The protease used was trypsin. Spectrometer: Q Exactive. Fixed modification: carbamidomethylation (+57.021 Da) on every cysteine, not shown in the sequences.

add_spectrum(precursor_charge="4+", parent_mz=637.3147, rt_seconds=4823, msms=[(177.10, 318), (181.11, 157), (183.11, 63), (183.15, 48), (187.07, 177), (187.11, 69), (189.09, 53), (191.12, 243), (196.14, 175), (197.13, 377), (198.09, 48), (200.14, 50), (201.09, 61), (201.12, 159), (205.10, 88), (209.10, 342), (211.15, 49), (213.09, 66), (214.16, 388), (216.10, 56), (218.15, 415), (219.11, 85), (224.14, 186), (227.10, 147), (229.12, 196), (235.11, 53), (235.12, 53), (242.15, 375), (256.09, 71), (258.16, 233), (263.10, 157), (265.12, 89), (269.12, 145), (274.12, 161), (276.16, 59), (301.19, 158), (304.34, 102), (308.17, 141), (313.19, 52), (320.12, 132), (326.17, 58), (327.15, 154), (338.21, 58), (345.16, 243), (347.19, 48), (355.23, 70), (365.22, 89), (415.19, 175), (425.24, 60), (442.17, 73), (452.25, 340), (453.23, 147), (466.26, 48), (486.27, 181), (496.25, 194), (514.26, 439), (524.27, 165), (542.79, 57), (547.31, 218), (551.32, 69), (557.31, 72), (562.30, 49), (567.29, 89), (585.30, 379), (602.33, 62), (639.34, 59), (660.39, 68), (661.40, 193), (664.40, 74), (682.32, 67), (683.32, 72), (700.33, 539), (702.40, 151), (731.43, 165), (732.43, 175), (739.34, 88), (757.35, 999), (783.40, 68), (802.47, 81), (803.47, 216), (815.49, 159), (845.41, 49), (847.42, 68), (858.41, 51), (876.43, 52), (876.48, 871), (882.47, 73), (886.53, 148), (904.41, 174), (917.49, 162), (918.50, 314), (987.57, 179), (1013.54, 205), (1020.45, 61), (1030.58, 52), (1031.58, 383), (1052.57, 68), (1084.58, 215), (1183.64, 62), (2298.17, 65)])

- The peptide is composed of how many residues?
  A total of 23 residues.

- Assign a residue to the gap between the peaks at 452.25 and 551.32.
  A residue mass of 99.07, that of valine (V), matches the observed gap of 99.07.

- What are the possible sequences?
  #1 EREVADGFDGTWVAHPDLVSFAK [99%]

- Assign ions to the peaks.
  757.35,b7
876.48,y8
700.33,b6
514.26,b4
218.15,y2
585.30,b5
452.25,y4
345.16,internal GTW
1084.58,y10
1013.54,y9
496.25,b4-H2O
486.27,a4
415.19,b3
904.41,b8
201.12,y2-NH3
327.15,internal GTW-H2O
269.12,b2-NH3
308.17,internal VAH
320.12,internal DGF
365.22,y3
567.29,b5-H2O
739.34,b7-H2O
664.40,y6
557.31,a5
551.32,y5
682.32,b6-H2O
183.11,y3 2+
1183.64,y11
425.24,internal PDLV
326.17,internal PDL
542.79,y10 2+
200.14,y2-H2O

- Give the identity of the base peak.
  m/z 757.35: b7, the first 7 residues (EREVADG), charge 1+.

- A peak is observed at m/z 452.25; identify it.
  Identity of m/z 452.25: y4 - the last 4 residues (SFAK), charge 1+.

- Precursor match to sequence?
  Error +2.3 ppm vs. calculated m/z 637.3132.

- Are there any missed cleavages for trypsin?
  Cleavage did not occur after R2; the total is 1.